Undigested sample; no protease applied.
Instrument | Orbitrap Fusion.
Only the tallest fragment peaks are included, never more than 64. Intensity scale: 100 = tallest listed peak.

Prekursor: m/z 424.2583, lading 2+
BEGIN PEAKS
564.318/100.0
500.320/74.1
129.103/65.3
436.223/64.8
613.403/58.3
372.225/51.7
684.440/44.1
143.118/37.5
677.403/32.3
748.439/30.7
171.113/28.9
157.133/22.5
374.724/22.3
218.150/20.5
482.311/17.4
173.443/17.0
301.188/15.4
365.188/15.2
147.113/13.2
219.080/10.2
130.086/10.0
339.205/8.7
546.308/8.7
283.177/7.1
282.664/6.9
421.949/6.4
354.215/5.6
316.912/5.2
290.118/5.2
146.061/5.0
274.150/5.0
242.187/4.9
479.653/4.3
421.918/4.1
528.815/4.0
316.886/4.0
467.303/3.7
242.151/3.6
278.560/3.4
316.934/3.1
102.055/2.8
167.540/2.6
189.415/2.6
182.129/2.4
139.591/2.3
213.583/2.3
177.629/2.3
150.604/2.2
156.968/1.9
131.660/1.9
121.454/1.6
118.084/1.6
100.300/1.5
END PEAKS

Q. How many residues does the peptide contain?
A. Number of residues: 8.

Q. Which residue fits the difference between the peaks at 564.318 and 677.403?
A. It works out to 113.085, which fits leucine or isoleucine (L/I) (residue mass 113.084).

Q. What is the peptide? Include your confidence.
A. {"VAIKAM[Oxidation]AK": "99%"}

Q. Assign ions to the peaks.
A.
129.10 y1-H2O
130.09 y1-NH3
143.12 a2
147.11 y1
171.11 b2
218.15 y2
219.08 internal-AM[Oxidation]
242.19 internal-IK
274.15 y5-NH3^2
282.66 y5^2
290.12 internal-AM[Oxidation]A
301.19 y3-CH4SO
339.21 y6^2
365.19 y3
372.23 y4-CH4SO
374.72 y7^2
436.22 y4
500.32 y5-CH4SO
564.32 y5
613.40 y6-CH4SO
677.40 y6
684.44 y7-CH4SO
748.44 y7

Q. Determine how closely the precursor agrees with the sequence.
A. The theoretical value, m/z 424.2571, yields a relative error of +2.8 ppm.

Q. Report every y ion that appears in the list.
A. y1, y2, y3, y4, y5, y6 and y7.

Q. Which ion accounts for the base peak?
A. mz=564.318; ion=y5; description=the last 5 residues (KAMAK), charge 1+

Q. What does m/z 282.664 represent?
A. The ion y5^2 accounts for m/z 282.664: the last 5 residues (KAMAK), charge 2+.